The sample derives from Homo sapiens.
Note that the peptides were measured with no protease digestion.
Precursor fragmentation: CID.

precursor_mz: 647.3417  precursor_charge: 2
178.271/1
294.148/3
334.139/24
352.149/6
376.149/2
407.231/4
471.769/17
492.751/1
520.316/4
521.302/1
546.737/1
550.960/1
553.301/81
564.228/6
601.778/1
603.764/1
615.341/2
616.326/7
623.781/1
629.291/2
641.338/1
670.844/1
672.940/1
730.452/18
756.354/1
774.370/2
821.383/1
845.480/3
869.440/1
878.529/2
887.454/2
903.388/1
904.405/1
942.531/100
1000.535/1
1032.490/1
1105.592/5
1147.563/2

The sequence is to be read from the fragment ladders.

Precursor m/z = 647.3417, charge = 2+, neutral mass = 1292.669 Da.

Series: y; read from: C-terminus; start: water plus a proton (19.018):
y2 294.148: +275.130 = a gap, perhaps F + Q, or K + M(+15.99)
y3 407.231: +113.083 = L/I
y4 520.316: +113.085 = L/I
y6 730.452: +210.136 = a gap, perhaps L/I + P
y7 845.480: +115.028 = D
y8 942.531: +97.051 = P
y9 1105.592: +163.061 = Y
Between the last y ion and the whole peptide (MH+): 188.08 = a gap, perhaps S + T

b-ion series, N-terminus onward, starting at 1.007 (a proton):
b? 352.149: +351.142 = residues not identified by this step
b? 564.228: +212.079 = a gap, perhaps D + P
b? 774.370: +210.142 = a gap, perhaps L/I + P
b? 887.454: +113.084 = L/I
b? 1000.535: +113.081 = L/I
b? 1147.563: +147.028 = M(+15.99)
(MH+ - H2O) less the final b ion: 128.10 = K

These steps get as far as [188.08]YPD[210.142]LLM[Oxidation]K, leaving the gaps open. L stands for leucine or isoleucine, which have the same mass.

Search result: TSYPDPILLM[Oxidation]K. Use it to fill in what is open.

Gap 188.08 -> TS (188.080)
Gap 210.142 -> PI (210.137)
Calculated mass 1292.669 Da; observed 1292.669 Da.

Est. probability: 99%
What each peak is: 294.148 y2 | 334.139 b3-H2O | 352.149 b3 | 376.149 YPD internal | 407.231 y3 | 471.769 y8²⁺ | 520.316 y4 | 521.302 y9-CH4SO²⁺ | 553.301 y9²⁺ | 564.228 b5 | 615.341 precursor-CH4SO²⁺ | 730.452 y6 | 756.354 b7-H2O | 774.370 b7 | 845.480 y7 | 869.440 b8-H2O | 878.529 y8-CH4SO | 887.454 b8 | 942.531 y8 | 1000.535 b9 | 1105.592 y9 | 1147.563 b10